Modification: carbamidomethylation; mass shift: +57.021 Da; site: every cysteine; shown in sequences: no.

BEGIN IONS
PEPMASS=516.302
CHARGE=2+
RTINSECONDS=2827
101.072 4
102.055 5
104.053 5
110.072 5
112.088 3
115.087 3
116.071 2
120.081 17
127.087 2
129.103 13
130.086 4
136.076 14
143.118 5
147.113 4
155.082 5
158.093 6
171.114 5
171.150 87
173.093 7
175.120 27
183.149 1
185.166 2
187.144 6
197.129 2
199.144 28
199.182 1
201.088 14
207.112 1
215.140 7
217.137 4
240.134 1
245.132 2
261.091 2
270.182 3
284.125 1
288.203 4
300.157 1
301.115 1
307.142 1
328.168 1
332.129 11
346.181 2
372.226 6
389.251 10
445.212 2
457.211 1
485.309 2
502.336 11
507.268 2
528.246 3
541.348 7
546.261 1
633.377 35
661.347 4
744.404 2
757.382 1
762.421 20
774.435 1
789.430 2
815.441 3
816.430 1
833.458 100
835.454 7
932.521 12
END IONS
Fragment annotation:
ion	m/z
y7	833.458
a2	171.150
y5	633.377
b2	199.144
y1	175.120
y6	762.421
int. AE	201.088
y8	932.521
int. AEM	332.129
y4	502.336
y3	389.251
int. AE-CO	173.093
int. LT	215.140
int. LT-CO	187.144
y1-NH3	158.093
y3-NH3	372.226
immonium E	102.055
int. VA-CO	143.118
immonium M	104.053
int. VA	171.114
int. ML-CO	217.137
y2	288.203
b3	270.182
y7-H2O	815.441
immonium R-NH3	112.088
int. LT-H2O	197.129
int. ML	245.132
y4-NH3	485.309
int. AEML	445.212
int. MLT	346.181
b7	744.404
int. EM	261.091
int. VAE	300.157
int. MLT-H2O	328.168
y7-NH3	816.430
Top hit: VVAEMLTIR
Match confidence: secure
Mods: none | Molecular formula: C45H82N12O13S | Monoisotopic mass: 1030.5845 Da | Explained intensity: 80% | Bonds covered: 8 of 8 | Protein match: Flagellar motor switch protein FliG (HMPREF9195_02077, A0AA87TFS7) | Protein positions: 57-65 | Order not fixed by the main ion series: none

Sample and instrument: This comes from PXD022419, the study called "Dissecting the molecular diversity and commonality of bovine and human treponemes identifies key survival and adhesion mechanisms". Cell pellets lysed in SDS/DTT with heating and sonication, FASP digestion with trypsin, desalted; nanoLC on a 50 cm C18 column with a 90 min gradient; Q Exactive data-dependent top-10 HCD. Sample conditions: material: cell pellet. Digestion of the proteins employed trypsin. Analysis was carried out on Q Exactive.